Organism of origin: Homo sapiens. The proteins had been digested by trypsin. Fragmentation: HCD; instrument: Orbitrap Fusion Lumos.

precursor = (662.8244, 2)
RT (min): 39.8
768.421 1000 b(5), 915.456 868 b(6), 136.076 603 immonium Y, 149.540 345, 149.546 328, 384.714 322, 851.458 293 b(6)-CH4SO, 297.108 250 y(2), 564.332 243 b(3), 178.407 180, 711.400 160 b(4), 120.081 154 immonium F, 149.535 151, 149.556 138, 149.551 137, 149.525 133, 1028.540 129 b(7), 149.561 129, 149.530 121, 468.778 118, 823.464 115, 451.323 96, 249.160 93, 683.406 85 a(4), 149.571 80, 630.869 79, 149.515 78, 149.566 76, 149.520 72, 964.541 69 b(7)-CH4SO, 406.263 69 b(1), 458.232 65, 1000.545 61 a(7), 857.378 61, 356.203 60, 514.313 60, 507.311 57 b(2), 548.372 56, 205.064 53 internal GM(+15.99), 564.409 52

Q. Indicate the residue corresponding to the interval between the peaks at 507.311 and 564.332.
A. The interval measures 57.021 and matches glycine (G), residue mass 57.021.

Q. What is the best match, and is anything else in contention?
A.
1. (+304.21)-TTGFGM(+15.99)IYD - firm, 99%

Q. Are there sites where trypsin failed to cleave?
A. Zero missed sites.

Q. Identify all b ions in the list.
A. b1, b2, b3, b4, b5, b6 and b7.